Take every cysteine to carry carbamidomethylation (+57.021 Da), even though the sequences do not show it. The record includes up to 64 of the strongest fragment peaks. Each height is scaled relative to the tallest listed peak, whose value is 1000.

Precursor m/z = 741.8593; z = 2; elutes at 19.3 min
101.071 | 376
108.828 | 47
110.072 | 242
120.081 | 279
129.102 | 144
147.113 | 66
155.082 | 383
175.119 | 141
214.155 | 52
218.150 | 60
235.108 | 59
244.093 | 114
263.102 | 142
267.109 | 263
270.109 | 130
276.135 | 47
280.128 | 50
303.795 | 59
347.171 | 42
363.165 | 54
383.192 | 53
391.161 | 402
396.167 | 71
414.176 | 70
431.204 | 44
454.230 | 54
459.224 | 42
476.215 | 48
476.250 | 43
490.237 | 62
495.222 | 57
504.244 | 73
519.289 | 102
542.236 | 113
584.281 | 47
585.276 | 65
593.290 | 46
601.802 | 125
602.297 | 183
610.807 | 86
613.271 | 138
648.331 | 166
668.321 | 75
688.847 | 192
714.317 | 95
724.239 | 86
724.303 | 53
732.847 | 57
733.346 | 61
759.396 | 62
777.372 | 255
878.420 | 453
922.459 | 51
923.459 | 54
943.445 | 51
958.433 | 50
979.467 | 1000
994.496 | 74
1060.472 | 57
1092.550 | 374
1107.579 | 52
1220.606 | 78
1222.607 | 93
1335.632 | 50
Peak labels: 175.119 is y1 | 519.289 is y4 | 648.331 is y5 | 777.372 is y6 | 878.420 is y7 | 979.467 is y8 | 490.237 is y8^2 | 1092.550 is y9 | 1220.606 is y10 | 610.807 is y10^2 | 1335.632 is y11 | 668.321 is y11^2 | 263.102 is b2 | 391.161 is b3 | 504.244 is b4 | 431.204 is y7-17^2 | 601.802 is y10-18^2 | 602.297 is y10-17^2 | 235.108 is a2 | 363.165 is a3 | 476.250 is a4 | 732.847 is parent-18^2 | 733.346 is parent-17^2 | 244.093 is internal-DQ | 101.071 is immonium Q | 120.081 is immonium F
ID: FDQLTTEESKER
ID confidence: confident, 99%
Mods: none
Theoretical neutral mass: 1481.6998 Da
Precursor error: +2.9 ppm
Share of listed intensity explained: 59%
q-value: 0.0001
Observed mass: 1481.704 Da
Cleavage: one end was not made by the enzyme
Residues whose order the peaks leave open: S9-E11

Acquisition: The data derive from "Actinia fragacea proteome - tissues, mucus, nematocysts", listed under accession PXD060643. organism=Actinia fragacea. Recorded for this sample: extract: SDT buffer protein extract, trypsin digest. The digest was prepared with trypsin. Fragmentation was carried out by HCD, with Q Exactive HF as the instrument.